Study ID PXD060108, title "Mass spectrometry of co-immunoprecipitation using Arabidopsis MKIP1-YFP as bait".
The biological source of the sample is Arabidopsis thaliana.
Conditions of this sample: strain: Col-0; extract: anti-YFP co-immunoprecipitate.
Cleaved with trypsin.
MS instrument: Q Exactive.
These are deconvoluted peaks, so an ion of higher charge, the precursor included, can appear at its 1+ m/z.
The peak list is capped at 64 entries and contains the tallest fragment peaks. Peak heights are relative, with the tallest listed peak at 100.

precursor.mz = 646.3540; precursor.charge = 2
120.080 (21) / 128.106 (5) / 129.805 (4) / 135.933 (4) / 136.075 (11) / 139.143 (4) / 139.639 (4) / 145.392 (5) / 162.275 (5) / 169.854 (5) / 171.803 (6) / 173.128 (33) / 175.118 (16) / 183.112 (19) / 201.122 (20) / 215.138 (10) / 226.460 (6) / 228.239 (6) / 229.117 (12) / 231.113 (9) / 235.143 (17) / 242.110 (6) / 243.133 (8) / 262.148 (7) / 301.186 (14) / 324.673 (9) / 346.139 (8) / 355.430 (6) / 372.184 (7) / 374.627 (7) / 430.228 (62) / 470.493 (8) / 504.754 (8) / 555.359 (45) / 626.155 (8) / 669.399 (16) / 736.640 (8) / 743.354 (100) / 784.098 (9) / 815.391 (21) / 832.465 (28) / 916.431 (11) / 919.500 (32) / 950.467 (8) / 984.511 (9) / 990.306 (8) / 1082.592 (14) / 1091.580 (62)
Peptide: VTATSYNPVIAR
Match probability: 99%
Mods: none | Molecular formula: C57H94N16O18 | Mass error: +0.2 ppm | Bonds covered: 6 of 11 | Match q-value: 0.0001
Ions assigned: 1091.580 -> y10+; 555.359 -> y5+; 173.128 -> a2+; 919.500 -> y8+; 832.465 -> y7+; 201.122 -> b2+; 183.112 -> b2-H2O+; 175.118 -> y1+; 669.399 -> y6+; 136.075 -> imm. Y; 916.431 -> b9-NH3+